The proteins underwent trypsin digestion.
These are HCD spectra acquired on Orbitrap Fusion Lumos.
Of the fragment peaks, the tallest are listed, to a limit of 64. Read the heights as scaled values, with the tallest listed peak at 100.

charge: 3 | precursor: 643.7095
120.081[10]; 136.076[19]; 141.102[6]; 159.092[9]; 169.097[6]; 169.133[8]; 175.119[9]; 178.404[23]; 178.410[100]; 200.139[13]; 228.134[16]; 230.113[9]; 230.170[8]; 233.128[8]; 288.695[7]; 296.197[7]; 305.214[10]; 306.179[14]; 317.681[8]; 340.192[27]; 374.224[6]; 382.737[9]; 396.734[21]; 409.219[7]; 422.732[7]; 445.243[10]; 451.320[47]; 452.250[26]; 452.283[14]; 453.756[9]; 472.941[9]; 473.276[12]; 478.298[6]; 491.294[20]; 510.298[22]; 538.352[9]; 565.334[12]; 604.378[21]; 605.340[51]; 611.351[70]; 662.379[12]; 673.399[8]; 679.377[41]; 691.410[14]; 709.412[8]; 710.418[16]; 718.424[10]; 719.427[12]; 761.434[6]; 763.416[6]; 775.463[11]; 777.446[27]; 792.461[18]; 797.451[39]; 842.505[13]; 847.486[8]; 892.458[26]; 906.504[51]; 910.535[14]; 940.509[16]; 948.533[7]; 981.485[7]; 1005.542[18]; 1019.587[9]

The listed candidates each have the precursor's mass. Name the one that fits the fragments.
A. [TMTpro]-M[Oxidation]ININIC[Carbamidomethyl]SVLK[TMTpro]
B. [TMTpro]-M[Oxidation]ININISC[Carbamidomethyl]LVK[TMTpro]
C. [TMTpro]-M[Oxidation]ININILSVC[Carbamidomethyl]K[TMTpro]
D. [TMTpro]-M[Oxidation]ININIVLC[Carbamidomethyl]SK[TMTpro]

C; [TMTpro]-M[Oxidation]ININILSVC[Carbamidomethyl]K[TMTpro]. Totals of matched b and y ions: 8 for A, 8 for B, 12 for C and 9 for D.

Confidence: confident
Ions assigned: 305.214 (whole tag), 306.179 (y2++), 451.320 (y1), 452.250 (b1), 565.334 (b2), 611.351 (y2), 679.377 (b3), 710.418 (y3), 792.461 (b4), 797.451 (y4), 842.505 (b5-CH4SO), 906.504 (b5), 910.535 (y5), 1019.587 (b6)